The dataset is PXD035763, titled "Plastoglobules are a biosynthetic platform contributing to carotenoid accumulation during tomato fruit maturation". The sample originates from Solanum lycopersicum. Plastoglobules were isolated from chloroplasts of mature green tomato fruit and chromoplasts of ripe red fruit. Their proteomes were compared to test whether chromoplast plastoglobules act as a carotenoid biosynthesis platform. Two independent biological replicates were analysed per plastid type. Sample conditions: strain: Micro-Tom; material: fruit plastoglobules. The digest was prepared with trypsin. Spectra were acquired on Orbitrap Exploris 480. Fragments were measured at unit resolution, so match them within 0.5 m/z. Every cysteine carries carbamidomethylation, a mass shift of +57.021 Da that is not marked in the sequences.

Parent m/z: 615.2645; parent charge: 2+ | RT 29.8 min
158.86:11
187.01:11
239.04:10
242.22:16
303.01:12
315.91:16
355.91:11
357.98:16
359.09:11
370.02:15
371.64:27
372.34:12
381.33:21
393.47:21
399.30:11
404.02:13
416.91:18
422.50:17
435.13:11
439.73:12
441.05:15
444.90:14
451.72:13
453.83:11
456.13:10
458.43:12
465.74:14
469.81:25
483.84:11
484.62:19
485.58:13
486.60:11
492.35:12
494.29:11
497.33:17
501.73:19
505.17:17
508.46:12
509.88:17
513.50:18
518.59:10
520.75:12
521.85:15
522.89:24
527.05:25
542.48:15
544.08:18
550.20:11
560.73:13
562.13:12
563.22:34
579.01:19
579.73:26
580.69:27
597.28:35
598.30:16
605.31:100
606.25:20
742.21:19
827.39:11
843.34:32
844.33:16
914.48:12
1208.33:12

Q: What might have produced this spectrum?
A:
#1 ADEATHPDSMR | near certain, 99%

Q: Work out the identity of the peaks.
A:
y4: 508.46
y5: 605.31
y6: 742.21
y6(2+): 371.64
y7: 843.34
y8: 914.48
y10(2+): 579.73
b2: 187.01
a6: 597.28
y7+i: 844.33

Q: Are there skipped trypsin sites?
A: None were missed.

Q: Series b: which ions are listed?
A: b2.

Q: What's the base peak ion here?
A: m/z 605.31 corresponds to y5, i.e. the last 5 residues (PDSMR), charge 1+.

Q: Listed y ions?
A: y4, y5, y6, y7, y8 and y10.